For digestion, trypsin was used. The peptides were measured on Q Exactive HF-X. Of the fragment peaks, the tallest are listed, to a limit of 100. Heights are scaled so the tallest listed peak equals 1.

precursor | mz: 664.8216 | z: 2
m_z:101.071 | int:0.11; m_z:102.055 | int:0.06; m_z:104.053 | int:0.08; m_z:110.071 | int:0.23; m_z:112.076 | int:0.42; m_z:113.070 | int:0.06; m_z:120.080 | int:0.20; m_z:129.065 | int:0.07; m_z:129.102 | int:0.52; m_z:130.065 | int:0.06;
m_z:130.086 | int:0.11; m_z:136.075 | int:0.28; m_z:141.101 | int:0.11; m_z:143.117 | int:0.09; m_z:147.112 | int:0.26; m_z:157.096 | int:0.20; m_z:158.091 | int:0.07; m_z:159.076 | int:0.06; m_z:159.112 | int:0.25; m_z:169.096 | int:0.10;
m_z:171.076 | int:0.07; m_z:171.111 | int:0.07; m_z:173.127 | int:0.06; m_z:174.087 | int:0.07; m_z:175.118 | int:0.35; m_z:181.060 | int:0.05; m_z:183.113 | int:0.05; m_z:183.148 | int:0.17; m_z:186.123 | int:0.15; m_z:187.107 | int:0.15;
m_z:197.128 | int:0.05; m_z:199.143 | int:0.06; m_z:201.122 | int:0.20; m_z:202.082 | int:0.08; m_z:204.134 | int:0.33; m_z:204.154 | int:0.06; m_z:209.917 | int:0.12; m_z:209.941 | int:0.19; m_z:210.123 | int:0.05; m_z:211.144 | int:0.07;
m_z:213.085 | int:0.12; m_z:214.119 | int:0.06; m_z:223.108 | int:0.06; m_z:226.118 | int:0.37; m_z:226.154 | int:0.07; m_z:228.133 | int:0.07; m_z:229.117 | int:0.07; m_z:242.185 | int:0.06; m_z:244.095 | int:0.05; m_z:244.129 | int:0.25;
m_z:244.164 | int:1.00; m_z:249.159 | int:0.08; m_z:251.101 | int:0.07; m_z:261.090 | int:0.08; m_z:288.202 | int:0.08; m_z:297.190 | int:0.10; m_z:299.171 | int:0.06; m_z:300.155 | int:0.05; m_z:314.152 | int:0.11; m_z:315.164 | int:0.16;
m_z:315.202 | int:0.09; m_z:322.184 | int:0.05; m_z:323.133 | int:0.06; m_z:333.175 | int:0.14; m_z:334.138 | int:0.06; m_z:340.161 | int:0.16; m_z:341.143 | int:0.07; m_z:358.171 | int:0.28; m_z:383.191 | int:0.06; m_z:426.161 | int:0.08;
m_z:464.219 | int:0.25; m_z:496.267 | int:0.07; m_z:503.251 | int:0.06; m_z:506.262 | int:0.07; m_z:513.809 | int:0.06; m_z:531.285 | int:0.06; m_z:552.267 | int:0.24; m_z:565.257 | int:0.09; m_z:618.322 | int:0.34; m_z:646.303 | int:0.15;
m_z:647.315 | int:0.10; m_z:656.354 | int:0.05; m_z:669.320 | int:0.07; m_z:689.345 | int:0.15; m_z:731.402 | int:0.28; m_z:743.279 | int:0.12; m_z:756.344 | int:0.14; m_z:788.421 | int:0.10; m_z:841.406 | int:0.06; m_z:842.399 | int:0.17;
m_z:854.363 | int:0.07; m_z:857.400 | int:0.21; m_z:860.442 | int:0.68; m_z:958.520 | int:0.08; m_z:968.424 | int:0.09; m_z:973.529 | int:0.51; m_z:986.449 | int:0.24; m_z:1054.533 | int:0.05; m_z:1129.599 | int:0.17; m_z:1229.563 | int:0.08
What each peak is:
y1 +K 147.112
y2 +P 244.164
y4 +FD 506.262
y5 +Y 669.320
y7 +TS 857.400
y8 +E 986.449
y11 +GSV 1229.563
b2 +VG 157.096
b3 +S 244.129
y1-NH3 130.086
y2-H2O 226.154
y8-H2O 968.424
b3-H2O 226.118
a2 129.102
int YFD 426.161
Imm-E 102.055
Imm-F 120.080
Imm-Y 136.075
Proposed sequence: VGSVETSYFDPK, probability 99%
Modified residues: none
Monoisotopic mass: 1327.6296 Da
Precursor error: -0.7 ppm
Cleavages seen: 9 of 11
Precursor neutral mass: 1327.629 Da
Order not shown by the fragments: T6-S7, F9-D10